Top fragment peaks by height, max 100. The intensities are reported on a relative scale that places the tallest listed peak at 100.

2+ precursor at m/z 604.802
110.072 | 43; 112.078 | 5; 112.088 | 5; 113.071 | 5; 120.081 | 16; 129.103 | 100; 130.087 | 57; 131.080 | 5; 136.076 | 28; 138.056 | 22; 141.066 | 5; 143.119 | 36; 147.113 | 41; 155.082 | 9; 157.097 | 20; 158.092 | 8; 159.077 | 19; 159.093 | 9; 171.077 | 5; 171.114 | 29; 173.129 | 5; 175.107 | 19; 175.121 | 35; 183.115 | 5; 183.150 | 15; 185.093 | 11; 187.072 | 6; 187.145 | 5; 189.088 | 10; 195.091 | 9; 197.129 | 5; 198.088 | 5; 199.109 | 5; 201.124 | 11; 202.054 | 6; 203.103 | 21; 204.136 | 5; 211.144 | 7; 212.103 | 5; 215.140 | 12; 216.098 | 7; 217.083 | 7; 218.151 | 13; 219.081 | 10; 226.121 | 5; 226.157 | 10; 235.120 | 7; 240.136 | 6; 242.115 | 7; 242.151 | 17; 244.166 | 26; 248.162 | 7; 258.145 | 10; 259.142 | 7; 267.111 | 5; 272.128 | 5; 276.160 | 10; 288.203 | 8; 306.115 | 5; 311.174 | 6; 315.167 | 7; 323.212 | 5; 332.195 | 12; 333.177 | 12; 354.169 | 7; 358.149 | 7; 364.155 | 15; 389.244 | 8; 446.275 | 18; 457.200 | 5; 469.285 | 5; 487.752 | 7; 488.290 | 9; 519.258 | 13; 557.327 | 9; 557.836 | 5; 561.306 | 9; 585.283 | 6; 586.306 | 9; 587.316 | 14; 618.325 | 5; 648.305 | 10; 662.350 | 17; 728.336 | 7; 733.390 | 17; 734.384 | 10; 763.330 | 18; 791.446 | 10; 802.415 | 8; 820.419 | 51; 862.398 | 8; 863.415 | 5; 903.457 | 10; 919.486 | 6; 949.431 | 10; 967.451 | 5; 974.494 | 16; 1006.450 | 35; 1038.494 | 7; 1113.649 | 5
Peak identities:
  112.088 imm. R-NH3
  143.119 a2
  158.092 y1-NH3
  171.114 b2
  175.121 y1
  242.151 b3
  259.142 y2-NH3
  306.115 internal AM(ox)S
  446.275 y4
  561.306 y5
  648.305 b7
  662.350 y6
  733.390 y7
  763.330 b8
  802.415 y8-H2O
  820.419 y8
  903.457 y9-CH4SO
  967.451 y9
  974.494 y10-CH4SO
  1038.494 y10
Best match: AVAM(ox)SATDGLTR (near certain)
Mods: oxidation on M4 | Calculated monoisotopic mass: 1207.5867 Da | Explained intensity: 25% | Backbone bonds with an ion: 8 of 11 | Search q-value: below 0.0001 | Precursor neutral mass: 1207.589 Da | Order taken from the database: A1-V2, G9-T11

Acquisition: Cleavage enzyme: trypsin. MS/MS fragmentation: HCD.